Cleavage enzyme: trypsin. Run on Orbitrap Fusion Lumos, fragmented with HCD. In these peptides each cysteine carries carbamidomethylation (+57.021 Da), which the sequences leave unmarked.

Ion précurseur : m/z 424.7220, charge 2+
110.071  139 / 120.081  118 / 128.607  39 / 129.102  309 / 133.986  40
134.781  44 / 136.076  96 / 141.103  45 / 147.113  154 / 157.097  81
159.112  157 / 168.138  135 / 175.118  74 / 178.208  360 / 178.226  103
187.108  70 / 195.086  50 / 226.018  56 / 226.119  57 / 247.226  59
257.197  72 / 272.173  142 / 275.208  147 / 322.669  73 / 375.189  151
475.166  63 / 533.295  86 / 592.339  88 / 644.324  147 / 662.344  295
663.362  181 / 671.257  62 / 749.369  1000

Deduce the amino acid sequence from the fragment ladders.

Taking the precursor at m/z 424.7220 with its charge of 2+, we get a neutral mass of 847.429 Da.

In the y series, reading runs from the C-terminus and begins at water plus a proton (19.018):
y1 147.113: +128.095 = K
y2 275.208: +128.095 = K
y4 533.295: +258.087 = maybe E + E
y6 749.369: +216.074 = maybe D + T, or E + S; order not shown
Gap from the last y ion to MH+: 99.07 = V

These steps get as far as V[216.074][258.087]KK, leaving the gaps open.

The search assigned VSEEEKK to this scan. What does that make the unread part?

- SE: calculated 216.075, observed 216.074
- EE: calculated 258.085, observed 258.087
The whole peptide comes to 847.429 Da, against 847.429 measured.

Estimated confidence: 0.99
Identified fragments: y1-H2O+ at 129.10; y1+ at 147.11; a2+ at 159.11; b2+ at 187.11; y2-H2O+ at 257.20; y2+ at 275.21; y5-H2O++ at 322.67; y6++ at 375.19; int SEEE at 475.17; y4+ at 533.30; y5-H2O+ at 644.32; y6+ at 749.37